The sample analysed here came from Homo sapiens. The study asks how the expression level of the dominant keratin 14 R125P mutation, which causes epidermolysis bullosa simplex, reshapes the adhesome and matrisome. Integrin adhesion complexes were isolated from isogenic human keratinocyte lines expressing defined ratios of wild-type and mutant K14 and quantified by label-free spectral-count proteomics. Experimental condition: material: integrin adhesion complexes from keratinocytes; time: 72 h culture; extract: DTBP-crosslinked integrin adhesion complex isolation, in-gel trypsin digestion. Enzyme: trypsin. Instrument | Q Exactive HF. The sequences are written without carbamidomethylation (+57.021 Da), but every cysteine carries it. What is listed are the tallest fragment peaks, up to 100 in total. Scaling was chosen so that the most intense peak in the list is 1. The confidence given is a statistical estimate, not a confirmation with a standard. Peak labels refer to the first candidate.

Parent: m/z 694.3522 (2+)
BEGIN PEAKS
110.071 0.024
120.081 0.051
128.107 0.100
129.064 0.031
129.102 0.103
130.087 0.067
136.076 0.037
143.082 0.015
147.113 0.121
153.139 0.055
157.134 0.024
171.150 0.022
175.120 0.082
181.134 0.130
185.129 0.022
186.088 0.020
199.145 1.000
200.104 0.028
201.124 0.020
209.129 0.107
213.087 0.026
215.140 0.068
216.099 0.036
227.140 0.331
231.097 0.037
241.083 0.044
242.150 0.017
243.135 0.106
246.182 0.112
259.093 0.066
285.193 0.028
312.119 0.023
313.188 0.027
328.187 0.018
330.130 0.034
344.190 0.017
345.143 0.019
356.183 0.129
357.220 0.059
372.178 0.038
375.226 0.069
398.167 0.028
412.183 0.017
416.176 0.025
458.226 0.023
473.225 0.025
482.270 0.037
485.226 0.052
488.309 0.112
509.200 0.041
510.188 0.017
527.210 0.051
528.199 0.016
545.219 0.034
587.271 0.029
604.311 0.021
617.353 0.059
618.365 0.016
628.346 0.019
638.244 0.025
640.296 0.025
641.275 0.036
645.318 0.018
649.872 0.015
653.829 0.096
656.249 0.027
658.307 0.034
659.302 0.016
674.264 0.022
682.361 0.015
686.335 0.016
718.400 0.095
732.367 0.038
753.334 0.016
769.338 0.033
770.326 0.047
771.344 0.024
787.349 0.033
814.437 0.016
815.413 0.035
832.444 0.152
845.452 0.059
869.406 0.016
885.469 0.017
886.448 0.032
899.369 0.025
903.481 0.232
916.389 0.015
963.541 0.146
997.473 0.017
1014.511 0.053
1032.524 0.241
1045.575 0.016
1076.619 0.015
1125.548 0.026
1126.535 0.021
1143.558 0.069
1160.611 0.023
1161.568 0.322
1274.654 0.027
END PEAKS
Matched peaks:
mz,ion
199.145,a2
227.140,b2
1161.568,y10
1032.524,y9
903.481,y8
832.444,y7
356.183,b3
147.113,y1
246.182,y2
488.309,y4
209.129,b2-H2O
243.135,internal-LE
129.102,y1-H2O
718.400,y6
1143.558,y10-H2O
375.226,y3
215.140,internal-LE-CO
130.087,y1-NH3
259.093,internal-EE
617.353,y5
1014.511,y9-H2O
485.226,b4
241.083,internal-EE-H2O
372.178,internal-LEE
231.097,internal-TE
216.099,internal-NT
815.413,y7-NH3
330.130,internal-EEA
886.448,y8-NH3
1274.654,y11
213.087,internal-TE-H2O
473.225,internal-TELE
416.176,internal-EANT
458.226,internal-NTEL
312.119,internal-EEA-H2O
186.088,internal-AN
345.143,internal-NTE
328.187,a3
885.469,y8-H2O
814.437,y7-H2O
Suggested sequence: [Acetyl]-ALEEANTELEVK (fairly high, 85%)
Molecular formula: C59H98N14O24; Theoretical neutral mass: 1386.6878 Da; Precursor error: +1.4 ppm; Matched intensity: 67%; Cleavages seen: 11 of 11; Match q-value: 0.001; Protein match: Keratin, type I cytoskeletal 17 (KRT17, Q04695); Organism: Homo sapiens; Neutral mass: 1386.690 Da; Order not fixed by the main ion series: none